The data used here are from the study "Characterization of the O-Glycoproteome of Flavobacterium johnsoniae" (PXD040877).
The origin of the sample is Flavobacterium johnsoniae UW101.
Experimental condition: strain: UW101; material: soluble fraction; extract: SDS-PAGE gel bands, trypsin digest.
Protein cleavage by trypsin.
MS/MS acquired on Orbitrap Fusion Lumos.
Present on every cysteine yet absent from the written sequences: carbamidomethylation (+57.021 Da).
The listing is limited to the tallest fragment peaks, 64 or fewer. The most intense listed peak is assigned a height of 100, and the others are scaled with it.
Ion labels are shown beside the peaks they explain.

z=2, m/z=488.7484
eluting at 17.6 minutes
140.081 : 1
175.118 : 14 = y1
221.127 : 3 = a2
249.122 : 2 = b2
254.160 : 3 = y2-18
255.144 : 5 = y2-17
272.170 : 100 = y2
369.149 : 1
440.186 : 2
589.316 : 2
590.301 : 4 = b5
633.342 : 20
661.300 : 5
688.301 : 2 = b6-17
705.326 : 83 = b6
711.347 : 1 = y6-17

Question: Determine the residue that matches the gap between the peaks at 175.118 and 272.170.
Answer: Taking the difference yields 97.052, in agreement with proline (P), residue mass 97.053.

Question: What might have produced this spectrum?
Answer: {"TFANRDPR": 0.99}

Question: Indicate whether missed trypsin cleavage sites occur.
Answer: The peptide has 1, after R5.

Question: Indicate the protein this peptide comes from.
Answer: RagB/SusD domain protein (Fjoh_4815, A5FAF6), residues 339 to 346.

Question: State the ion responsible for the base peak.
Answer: You are looking at y2 at m/z 272.170, which corresponds to the last 2 residues (PR), charge 1+.